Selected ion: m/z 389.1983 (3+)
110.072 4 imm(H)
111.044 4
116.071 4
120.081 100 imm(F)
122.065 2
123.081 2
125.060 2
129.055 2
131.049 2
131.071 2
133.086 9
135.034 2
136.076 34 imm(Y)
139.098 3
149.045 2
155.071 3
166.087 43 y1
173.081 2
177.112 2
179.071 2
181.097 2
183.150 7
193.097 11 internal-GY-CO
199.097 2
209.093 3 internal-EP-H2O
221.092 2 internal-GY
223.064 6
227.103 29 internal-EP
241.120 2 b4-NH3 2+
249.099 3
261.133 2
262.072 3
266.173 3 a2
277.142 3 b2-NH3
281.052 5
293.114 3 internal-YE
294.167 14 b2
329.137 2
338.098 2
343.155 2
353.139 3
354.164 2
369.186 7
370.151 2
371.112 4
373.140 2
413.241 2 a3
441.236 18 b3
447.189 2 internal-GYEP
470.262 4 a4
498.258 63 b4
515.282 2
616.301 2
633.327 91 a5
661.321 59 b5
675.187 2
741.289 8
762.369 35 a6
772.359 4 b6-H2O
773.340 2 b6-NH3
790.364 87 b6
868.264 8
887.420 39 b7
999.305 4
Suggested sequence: RHFGYEPLF
Confidence: 0.99
Monoisotopic mass: 1164.5716 Da; Share of listed intensity explained: 84%; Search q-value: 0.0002; From protein: 3 beta-hydroxysteroid dehydrogenase type 7 (HSD3B7, Q9H2F3); Precursor neutral mass: 1164.573 Da; Order not shown by the fragments: R1-H2

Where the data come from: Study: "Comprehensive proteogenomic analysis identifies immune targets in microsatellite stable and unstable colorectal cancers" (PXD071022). Sampled organism(s): Homo sapiens. Undigested sample; no protease applied. Recorded on Orbitrap Ascend.